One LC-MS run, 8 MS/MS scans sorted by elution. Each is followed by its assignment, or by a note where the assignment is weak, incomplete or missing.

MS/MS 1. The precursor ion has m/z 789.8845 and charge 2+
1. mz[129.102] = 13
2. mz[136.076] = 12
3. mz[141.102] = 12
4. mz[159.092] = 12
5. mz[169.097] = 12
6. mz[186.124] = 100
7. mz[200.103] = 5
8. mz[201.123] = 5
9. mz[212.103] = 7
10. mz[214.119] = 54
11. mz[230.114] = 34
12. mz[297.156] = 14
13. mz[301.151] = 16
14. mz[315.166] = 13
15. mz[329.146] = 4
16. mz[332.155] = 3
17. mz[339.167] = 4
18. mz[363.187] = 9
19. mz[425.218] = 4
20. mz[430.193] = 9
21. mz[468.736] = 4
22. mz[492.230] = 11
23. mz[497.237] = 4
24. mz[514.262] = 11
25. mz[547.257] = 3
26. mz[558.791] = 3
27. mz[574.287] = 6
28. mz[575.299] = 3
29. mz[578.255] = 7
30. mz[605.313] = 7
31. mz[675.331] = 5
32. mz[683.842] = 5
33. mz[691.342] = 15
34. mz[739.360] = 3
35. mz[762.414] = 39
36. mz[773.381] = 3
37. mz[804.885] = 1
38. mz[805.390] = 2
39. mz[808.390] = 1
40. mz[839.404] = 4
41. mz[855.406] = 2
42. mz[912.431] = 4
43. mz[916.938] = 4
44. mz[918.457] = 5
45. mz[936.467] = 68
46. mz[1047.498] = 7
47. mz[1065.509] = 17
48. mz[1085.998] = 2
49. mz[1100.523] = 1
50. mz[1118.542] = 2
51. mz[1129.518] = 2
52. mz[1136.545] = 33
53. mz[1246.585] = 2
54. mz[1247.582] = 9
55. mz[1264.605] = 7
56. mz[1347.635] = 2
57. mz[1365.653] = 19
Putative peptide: NVTQAEPFSLETDK (0.99)
Mods: none | Error: -1.8 ppm | Order not fixed by the main ion series: N1-V2, P7-S9, T12-K14
Labelled peaks:
- 129.102: y1-H2O+
- 186.124: a2+
- 200.103: int(QA)
- 201.123: int(VT)
- 212.103: int(TQ-H2O)
- 214.119: b2+
- 230.114: int(TQ)
- 297.156: b3-H2O+
- 301.151: int(TQA)
- 315.166: b3+
- 329.146: int(QAE)
- 363.187: y3+
- 425.218: b4-H2O+
- 430.193: int(TQAE)
- 468.736: y8++
- 492.230: y4+
- 497.237: b5-NH3+
- 514.262: b5+
- 574.287: int(PFSLE)
- 605.313: y5+
- 675.331: int(PFSLET)
- 918.457: y8-H2O+
- 936.467: y8+
- 1047.498: y9-H2O+
- 1065.509: y9+
- 1118.542: y10-H2O+
- 1136.545: y10+
- 1246.585: y11-H2O+
- 1247.582: y11-NH3+
- 1264.605: y11+
- 1347.635: y12-H2O+
- 1365.653: y12+

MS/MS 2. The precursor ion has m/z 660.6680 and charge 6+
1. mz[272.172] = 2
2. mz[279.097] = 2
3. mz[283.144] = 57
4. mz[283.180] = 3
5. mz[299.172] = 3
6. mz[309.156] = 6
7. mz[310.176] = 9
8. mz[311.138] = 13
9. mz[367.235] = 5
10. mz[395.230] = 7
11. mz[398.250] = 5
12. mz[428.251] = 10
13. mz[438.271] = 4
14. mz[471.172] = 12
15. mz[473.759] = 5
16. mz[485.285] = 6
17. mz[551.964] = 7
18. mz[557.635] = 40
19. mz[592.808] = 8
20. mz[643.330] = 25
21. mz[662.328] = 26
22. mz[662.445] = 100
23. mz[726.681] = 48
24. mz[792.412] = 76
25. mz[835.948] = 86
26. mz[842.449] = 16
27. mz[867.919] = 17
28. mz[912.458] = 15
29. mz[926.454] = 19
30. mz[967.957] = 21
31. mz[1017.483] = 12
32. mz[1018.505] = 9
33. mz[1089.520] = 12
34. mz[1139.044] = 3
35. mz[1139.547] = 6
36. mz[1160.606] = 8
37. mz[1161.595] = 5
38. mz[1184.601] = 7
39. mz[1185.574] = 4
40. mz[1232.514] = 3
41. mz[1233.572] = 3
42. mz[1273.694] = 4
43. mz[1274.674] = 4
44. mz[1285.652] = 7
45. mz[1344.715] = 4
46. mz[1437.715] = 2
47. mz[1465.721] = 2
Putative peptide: KDPQGLGLHFYKHGEPEEDVVGLQTFQERLNSYK (0.60)
Labelled peaks:
- 299.172: int(QGL)
- 310.176: y2+
- 471.172: int(PEED)
- 473.759: b9++
- 592.808: y9++
- 643.330: y10++
- 726.681: b19+++
- 792.412: y13++
- 1089.520: b19++
- 1139.044: b20++
- 1139.547: b20++ 13C
- 1184.601: y9+
- 1285.652: y10+

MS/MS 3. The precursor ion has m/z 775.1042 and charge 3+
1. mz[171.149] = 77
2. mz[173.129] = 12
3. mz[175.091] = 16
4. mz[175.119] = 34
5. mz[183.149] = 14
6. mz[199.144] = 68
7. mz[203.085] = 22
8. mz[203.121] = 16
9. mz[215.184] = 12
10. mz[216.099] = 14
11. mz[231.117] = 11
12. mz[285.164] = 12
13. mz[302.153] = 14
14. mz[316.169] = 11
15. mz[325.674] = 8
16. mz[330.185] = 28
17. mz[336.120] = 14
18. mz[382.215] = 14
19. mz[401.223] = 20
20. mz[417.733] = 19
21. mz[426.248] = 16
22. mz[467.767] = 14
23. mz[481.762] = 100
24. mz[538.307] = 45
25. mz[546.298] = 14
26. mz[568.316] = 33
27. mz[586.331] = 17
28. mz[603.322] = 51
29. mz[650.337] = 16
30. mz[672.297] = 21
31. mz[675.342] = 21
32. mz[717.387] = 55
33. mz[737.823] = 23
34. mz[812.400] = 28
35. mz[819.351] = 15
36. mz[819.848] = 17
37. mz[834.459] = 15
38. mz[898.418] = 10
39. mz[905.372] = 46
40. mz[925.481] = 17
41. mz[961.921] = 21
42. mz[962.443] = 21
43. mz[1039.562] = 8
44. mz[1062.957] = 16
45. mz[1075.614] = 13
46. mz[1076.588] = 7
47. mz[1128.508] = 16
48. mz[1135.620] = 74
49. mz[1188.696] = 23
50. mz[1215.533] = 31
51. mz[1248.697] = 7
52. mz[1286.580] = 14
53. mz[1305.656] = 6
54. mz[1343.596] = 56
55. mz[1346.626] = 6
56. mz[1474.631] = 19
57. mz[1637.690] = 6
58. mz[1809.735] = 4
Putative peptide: RDQHILAQLLPLLHGNVNGSK (0.90)
Mods: none | Error: -0.5 ppm | Order not fixed by the main ion series: R1-I5, P11-L12, G15-K21
Labelled peaks:
- 325.674: b5++
- 382.215: b6++
- 417.733: b7++
- 481.762: b8++
- 538.307: b9++
- 568.316: y11++
- 586.331: b10-NH3++
- 650.337: b5+
- 675.342: y7+
- 812.400: y8+
- 834.459: b7+
- 925.481: y9+
- 1075.614: b9+
- 1135.620: y11+
- 1188.696: b10+
- 1248.697: y12+

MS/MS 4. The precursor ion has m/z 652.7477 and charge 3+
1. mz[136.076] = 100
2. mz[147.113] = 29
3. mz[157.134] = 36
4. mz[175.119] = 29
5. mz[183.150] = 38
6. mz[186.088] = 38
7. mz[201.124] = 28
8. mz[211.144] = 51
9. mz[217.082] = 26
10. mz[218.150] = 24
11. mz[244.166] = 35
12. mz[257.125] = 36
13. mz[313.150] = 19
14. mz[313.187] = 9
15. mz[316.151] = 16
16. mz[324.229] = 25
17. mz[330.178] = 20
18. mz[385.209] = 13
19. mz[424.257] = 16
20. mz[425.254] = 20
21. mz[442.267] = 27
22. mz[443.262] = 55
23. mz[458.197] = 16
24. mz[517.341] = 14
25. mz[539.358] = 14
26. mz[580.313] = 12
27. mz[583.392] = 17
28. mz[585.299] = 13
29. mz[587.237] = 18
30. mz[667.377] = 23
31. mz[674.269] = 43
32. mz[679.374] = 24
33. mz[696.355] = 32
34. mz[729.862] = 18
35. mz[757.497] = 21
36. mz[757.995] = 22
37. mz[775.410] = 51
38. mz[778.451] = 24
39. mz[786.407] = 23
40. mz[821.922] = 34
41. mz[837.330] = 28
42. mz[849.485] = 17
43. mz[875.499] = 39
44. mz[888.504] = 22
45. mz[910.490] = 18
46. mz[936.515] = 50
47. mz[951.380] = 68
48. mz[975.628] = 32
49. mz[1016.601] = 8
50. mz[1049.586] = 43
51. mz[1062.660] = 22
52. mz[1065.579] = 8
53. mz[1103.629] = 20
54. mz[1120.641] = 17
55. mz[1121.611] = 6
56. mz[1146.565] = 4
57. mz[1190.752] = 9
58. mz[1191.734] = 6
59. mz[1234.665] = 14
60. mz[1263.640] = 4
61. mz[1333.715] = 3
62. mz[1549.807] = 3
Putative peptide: SNKIPLLKSPLLPLPTPK (0.99)
Mods: none | Error: +1.5 ppm | Order not fixed by the main ion series: S1-K3, P5-L7, P10-L14, P15-T16
Labelled peaks:
- 147.113: y1+
- 244.166: y2+
- 313.150: b3-NH3+
- 313.187: int(KSP)
- 324.229: int(IPL)
- 330.178: b3+
- 424.257: y4-H2O+
- 425.254: b4-H2O+
- 442.267: y4+
- 443.262: b4+
- 539.358: int(PLLKS)
- 757.497: y14++
- 757.995: b14++
- 975.628: y9+
- 1062.660: y10+
- 1190.752: y11+

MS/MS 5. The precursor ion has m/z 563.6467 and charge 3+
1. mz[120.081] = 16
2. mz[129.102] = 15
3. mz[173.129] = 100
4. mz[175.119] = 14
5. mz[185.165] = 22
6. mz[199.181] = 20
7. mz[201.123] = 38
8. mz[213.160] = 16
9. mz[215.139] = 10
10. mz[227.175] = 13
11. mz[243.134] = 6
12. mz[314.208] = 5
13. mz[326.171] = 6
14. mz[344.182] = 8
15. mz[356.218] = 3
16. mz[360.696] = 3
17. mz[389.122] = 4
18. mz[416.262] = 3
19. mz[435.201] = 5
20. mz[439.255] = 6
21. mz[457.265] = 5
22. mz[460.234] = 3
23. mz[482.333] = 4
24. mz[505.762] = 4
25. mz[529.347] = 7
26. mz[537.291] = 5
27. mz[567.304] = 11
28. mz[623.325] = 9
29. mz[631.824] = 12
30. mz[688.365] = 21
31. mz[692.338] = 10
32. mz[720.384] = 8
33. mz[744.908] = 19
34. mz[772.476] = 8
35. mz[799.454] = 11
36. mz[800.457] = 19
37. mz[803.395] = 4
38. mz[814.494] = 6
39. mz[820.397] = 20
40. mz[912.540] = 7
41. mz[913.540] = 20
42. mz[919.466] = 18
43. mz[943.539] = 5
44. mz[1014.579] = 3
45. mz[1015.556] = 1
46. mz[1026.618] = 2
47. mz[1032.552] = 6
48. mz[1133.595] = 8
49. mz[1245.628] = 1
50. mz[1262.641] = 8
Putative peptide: TVILETLVQKEMER (0.99)
Mods: none | Error: +0.2 ppm | Order not fixed by the main ion series: T1-V2, K10-E11, M12-E13
Labelled peaks:
- 173.129: a2+
- 175.119: y1+
- 185.165: int(VI-CO)
- 199.181: int(IL-CO)
- 201.123: b2+
- 213.160: int(VI)
- 215.139: int(TL)
- 227.175: int(IL)
- 243.134: int(LE)
- 314.208: b3+
- 326.171: int(LET-H2O)
- 344.182: int(LET)
- 356.218: int(ILE)
- 435.201: y3+
- 457.265: int(ILET)
- 460.234: y7++
- 567.304: y9++
- 631.824: y10++
- 688.365: y11++
- 692.338: y5+
- 744.908: y12++
- 820.397: y6+
- 919.466: y7+
- 1032.552: y8+
- 1133.595: y9+
- 1262.641: y10+

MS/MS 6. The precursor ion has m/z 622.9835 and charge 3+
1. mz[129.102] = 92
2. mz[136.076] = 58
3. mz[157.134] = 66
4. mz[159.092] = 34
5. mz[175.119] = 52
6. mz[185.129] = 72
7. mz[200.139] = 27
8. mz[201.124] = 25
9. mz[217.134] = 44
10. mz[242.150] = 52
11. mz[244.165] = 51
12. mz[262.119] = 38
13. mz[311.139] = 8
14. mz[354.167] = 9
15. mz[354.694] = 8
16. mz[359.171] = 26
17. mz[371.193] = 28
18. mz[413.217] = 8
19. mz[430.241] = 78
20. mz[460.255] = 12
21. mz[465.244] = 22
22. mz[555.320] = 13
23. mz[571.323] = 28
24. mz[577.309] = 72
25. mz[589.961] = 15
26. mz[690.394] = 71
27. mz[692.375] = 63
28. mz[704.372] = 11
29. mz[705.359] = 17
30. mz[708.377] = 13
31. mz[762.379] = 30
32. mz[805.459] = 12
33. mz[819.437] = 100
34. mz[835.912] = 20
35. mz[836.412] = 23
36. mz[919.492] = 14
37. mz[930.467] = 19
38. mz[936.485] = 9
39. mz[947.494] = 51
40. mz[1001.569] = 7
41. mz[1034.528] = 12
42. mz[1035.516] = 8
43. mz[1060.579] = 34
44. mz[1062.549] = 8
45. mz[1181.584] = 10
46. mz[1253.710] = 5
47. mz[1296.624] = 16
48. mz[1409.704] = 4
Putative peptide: VPFNIDFDNLPRYEK (0.99)
Mods: none | Error: -1.4 ppm | Order not fixed by the main ion series: P11-K15
Labelled peaks:
- 129.102: y1-H2O+
- 136.076: Imm-Y
- 359.171: int(PFN)
- 460.255: y7++
- 571.323: b5+
- 577.309: y4-H2O+
- 589.961: y14+++
- 692.375: y5+
- 705.359: y11++
- 762.379: y12++
- 805.459: y6+
- 835.912: y13++
- 836.412: y13++ 13C
- 919.492: y7+
- 1034.528: y8+
- 1181.584: y9+
- 1296.624: y10+
- 1409.704: y11+

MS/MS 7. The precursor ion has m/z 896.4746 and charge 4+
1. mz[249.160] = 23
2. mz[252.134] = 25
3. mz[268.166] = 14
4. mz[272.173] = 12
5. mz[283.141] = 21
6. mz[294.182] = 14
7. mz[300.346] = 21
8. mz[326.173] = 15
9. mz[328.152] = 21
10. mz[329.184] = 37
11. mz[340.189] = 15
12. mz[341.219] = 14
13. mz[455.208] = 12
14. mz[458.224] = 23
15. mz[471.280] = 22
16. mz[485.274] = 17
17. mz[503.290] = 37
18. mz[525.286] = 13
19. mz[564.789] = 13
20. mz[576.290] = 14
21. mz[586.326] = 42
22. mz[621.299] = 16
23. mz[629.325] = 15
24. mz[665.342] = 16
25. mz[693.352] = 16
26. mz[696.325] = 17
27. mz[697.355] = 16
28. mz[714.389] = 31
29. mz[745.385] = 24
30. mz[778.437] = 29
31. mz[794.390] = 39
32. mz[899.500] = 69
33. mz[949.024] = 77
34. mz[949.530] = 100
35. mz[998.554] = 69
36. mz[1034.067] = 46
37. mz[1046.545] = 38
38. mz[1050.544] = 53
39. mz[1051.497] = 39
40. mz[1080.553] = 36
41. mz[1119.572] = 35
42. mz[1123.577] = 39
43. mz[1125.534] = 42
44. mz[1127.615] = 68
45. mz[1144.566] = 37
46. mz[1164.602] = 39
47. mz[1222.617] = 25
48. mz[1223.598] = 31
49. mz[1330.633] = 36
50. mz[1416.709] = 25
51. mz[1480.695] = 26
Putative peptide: TNLEYLKHEMAWAVVNEIEKQLNAIRDNIK (0.90)
Mods: none | Error: +0.8 ppm | Order not fixed by the main ion series: T1-L3, L6-E9, M10-A11, N16-K30
Labelled peaks:
- 329.184: b3+
- 458.224: b4+
- 564.789: b9++
- 621.299: b5+
- 794.390: b13++
- 899.500: y15++
- 949.024: y16++
- 949.530: y16++ 13C
- 998.554: y17++
- 1034.067: y18++
- 1330.633: b11+

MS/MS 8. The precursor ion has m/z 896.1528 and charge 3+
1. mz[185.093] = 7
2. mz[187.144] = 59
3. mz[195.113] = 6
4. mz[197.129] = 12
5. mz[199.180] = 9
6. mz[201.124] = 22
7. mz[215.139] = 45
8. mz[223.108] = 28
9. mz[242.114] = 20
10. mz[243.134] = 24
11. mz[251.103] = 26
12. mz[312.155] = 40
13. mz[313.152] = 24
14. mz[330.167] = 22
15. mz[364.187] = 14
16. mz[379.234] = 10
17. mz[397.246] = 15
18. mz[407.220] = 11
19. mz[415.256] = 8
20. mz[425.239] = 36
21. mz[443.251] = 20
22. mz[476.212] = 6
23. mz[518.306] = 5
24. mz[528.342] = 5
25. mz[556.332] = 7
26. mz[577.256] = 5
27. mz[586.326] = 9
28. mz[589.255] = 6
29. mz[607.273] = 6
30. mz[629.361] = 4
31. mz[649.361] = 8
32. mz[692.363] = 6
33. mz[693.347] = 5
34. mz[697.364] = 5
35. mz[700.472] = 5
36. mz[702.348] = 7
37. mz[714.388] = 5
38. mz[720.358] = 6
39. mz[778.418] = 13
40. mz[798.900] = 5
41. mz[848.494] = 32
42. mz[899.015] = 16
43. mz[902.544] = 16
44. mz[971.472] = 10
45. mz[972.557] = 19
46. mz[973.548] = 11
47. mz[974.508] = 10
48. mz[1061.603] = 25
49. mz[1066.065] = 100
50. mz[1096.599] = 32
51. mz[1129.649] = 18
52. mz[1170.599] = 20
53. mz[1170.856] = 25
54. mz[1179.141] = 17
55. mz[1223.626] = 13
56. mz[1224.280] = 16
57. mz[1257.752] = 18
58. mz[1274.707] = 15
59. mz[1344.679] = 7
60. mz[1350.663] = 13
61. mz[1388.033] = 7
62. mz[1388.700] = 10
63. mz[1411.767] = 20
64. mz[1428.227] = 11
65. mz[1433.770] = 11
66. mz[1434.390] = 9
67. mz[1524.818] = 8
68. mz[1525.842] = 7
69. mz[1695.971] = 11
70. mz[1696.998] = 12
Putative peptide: ELSLLPSSSTFLHNVGLLENQFIK (0.90)
Mods: none | Error: -0.4 ppm | Order not fixed by the main ion series: E1-L2, P6-L12, N14-V15, G16-L18, N20-K24
Labelled peaks:
- 215.139: a2+
- 243.134: b2+
- 312.155: b3-H2O+
- 330.167: b3+
- 415.256: a4+
- 425.239: b4-H2O+
- 443.251: b4+
- 518.306: y4-NH3+
- 528.342: a5+
- 556.332: b5+
- 607.273: int(PSSSTF)
- 649.361: y5+
- 778.418: y6+
- 1061.603: y9+
- 1066.065: y19++
- 1179.141: y21++
- 1274.707: y11+
- 1411.767: y12+

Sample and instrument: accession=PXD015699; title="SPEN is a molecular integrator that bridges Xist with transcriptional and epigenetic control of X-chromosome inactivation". Sampled organism(s): Mus musculus. Recorded for this sample: material: nuclear extract; extract: GFP-trap immunoprecipitate. The peptides result from digestion with trypsin. Mass spectrometer Q Exactive HF-X, fragmentation HCD.